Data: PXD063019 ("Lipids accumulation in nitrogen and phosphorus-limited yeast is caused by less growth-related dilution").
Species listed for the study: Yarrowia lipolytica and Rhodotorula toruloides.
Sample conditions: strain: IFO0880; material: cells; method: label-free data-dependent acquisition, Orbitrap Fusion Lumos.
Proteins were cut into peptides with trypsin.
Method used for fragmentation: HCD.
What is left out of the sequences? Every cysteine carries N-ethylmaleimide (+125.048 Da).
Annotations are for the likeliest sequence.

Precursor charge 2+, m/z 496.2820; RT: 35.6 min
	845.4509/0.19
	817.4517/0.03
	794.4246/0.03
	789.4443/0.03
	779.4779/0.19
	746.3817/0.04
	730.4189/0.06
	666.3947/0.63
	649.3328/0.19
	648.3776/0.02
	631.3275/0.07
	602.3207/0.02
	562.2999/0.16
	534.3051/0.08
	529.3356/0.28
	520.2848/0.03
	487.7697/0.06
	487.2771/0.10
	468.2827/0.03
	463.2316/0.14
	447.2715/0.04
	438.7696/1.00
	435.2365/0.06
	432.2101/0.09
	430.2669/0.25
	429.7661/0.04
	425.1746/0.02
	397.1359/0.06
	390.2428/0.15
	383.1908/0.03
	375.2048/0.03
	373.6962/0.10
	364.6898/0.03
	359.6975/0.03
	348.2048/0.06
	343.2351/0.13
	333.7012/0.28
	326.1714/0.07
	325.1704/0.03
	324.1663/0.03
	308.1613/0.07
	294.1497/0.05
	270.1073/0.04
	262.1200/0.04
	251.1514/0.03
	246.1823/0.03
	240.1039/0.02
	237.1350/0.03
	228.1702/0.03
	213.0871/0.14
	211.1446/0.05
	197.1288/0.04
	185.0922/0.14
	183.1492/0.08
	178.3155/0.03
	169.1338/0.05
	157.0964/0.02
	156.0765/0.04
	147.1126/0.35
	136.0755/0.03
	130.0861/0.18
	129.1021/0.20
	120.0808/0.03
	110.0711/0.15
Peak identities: y1 +K = 147.1126; y2 +V = 246.1823; y3 +P = 343.2351; y4 +S = 430.2669; y5 +V = 529.3356; y6 +H = 666.3947; y6^2 = 333.7012; y7 +L = 779.4779; y7^2 = 390.2428; y8^2 +P = 438.7696; b2 +DP = 213.0871; b3 +L = 326.1714; b4 +H = 463.2316; b5 +V = 562.2999; b6 +S = 649.3328; b6^2 = 325.1704; b7 +P = 746.3817; b7^2 = 373.6962; b8 +V = 845.4509; y1-H2O = 129.1021; y1-NH3 = 130.0861; y2-H2O = 228.1702; y6-H2O = 648.3776; y8-H2O^2 = 429.7661; b3-H2O = 308.1613; b6-H2O = 631.3275; b7-H2O^2 = 364.6898; a2 = 185.0922; a4 = 435.2365; a5 = 534.3051; prec-H2O^2 = 487.2771; prec-NH3^2 = 487.7697; internal PV-CO = 169.1338; internal PL-CO = 183.1492; internal PV = 197.1288; internal PL = 211.1446; internal HV = 237.1350; internal LH = 251.1514; internal HVS = 324.1663; internal PLH = 348.2048; internal PLHV = 447.2715; imm H = 110.0711
Assignment: DPLHVSPVK
P(correct): 99%
Mods: none | Calculated monoisotopic mass: 990.5498 Da | Error: -0.4 ppm | Neutral mass: 990.549 Da | Residues whose order the peaks leave open: none